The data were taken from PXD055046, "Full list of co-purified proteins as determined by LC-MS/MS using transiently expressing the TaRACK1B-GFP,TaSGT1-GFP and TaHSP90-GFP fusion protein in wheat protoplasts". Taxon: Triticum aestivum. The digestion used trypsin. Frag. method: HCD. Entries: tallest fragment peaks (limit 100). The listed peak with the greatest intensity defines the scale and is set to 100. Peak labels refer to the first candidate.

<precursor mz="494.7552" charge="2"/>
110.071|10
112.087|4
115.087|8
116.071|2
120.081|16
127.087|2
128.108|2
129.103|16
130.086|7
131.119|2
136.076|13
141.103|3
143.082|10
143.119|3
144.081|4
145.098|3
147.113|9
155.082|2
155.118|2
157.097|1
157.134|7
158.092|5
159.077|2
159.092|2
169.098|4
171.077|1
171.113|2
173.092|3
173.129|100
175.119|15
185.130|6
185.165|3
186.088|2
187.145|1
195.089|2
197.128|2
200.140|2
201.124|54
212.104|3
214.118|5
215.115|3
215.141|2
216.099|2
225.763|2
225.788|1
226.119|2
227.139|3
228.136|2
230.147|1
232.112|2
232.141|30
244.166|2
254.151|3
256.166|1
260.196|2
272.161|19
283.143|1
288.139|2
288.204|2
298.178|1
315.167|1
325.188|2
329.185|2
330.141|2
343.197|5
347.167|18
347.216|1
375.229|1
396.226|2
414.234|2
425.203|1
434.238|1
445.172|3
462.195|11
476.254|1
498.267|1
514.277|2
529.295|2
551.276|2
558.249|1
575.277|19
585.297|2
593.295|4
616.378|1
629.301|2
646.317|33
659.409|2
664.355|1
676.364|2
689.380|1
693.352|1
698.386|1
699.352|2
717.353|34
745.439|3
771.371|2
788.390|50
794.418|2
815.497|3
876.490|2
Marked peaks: 175.119 (y1), 232.141 (y2), 347.167 (y3), 462.195 (y4), 575.277 (y5), 288.139 (y5 2+), 646.317 (y6), 717.353 (y7), 788.390 (y8), 201.124 (b2), 272.161 (b3), 343.197 (b4), 414.234 (b5), 158.092 (y1-NH3), 215.115 (y2-NH3), 330.141 (y3-NH3), 445.172 (y4-NH3), 558.249 (y5-NH3), 771.371 (y8-NH3), 254.151 (b3-H2O), 325.188 (b4-H2O), 396.226 (b5-H2O), 173.129 (a2), 244.166 (a3), 115.087 (internal-AA-CO), 143.082 (internal-AA), 157.134 (internal-LA-CO), 185.130 (internal-LA), 214.118 (internal-AAA), 256.166 (internal-LAA), 112.087 (Imm-R-NH3)
ID: SLAAAIDDGR
Match confidence: high
Mods: none
Formula: C40H69N13O16
Monoisotopic mass: 987.4985 Da
Explained intensity: 70%
Backbone bonds with an ion: 8 of 9
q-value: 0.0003
Measured neutral mass: 987.496 Da